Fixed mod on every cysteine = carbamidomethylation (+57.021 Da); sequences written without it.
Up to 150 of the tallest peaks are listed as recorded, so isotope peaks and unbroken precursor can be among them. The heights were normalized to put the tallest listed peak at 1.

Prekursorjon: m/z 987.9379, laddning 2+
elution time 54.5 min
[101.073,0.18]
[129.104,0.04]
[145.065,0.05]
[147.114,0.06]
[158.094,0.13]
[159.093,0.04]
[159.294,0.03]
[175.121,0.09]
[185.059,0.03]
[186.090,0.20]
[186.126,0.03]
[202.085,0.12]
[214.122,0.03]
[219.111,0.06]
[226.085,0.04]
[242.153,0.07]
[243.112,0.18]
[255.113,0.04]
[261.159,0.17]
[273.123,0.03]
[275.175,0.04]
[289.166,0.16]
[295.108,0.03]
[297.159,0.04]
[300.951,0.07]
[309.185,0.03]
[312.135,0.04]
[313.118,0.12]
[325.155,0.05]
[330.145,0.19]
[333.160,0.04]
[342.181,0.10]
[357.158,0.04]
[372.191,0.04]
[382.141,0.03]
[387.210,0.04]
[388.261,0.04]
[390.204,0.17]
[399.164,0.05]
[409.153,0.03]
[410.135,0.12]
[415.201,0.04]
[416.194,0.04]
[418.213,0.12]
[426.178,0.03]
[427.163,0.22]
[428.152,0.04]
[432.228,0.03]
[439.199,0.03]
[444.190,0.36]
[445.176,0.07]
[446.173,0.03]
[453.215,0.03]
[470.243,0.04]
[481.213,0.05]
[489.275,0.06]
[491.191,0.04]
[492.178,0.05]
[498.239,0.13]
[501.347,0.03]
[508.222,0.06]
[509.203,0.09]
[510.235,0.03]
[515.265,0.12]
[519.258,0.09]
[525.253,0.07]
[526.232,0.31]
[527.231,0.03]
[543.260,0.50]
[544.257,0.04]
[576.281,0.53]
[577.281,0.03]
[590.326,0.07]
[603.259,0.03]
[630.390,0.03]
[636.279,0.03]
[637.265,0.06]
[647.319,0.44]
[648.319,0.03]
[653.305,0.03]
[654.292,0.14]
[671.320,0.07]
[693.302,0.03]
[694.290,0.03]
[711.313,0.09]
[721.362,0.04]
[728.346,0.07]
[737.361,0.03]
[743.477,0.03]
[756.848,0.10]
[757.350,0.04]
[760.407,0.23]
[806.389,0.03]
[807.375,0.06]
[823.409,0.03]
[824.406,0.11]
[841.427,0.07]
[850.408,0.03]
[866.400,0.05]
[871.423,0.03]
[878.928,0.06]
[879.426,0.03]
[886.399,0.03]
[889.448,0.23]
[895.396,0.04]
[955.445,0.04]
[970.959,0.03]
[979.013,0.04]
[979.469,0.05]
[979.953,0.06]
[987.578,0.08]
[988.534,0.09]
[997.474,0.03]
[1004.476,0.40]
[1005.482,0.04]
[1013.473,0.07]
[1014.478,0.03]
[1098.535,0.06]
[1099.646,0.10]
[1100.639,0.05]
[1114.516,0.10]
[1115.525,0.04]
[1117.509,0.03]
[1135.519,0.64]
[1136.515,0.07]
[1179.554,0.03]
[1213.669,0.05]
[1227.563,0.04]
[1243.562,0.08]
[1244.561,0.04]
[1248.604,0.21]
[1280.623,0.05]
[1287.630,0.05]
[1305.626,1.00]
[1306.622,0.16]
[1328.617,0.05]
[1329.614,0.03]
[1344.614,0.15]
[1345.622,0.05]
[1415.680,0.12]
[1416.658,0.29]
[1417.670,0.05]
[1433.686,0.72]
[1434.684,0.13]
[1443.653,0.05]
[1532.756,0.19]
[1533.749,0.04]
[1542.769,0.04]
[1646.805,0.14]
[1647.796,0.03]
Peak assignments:
129.104	y1-H2O
147.114	y1
158.094	a2
159.093	immonium W
186.090	b2
186.126	y2-H2O
255.113	b3-H2O
261.159	y3
273.123	b3
372.191	y4-H2O
390.204	y4
427.163	b5-H2O
428.152	b5-NH3
445.176	b5
489.275	y5
498.239	y9-H2O²⁺
590.326	y6
737.361	y7
756.848	y13-H2O²⁺
757.350	y13-H2O²⁺+i
866.400	y8
886.399	y16-H2O²⁺
895.396	y16²⁺
1013.473	y9
1014.478	y9+i
1114.516	y10
1115.525	y10+i
1243.562	y11
1244.561	y11+i
1280.623	y12-CH4SO
1344.614	y12
1345.622	y12+i
Best hit: NASN[+0.9840]GWTETFEM[+15.9949]TVEGGK (fair, 70%); alternatively NASGN[+0.9840]WTETFEM[+15.9949]TVEGGK (speculative, 15%)
These differ by one swap of neighbours.

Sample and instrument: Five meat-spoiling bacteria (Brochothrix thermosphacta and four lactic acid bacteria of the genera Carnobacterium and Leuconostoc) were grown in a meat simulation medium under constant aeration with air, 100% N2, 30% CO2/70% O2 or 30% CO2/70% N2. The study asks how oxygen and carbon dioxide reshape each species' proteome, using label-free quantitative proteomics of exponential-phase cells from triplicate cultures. Proteins were proteolysed with trypsin. Setup: Q Exactive HF-X, HCD.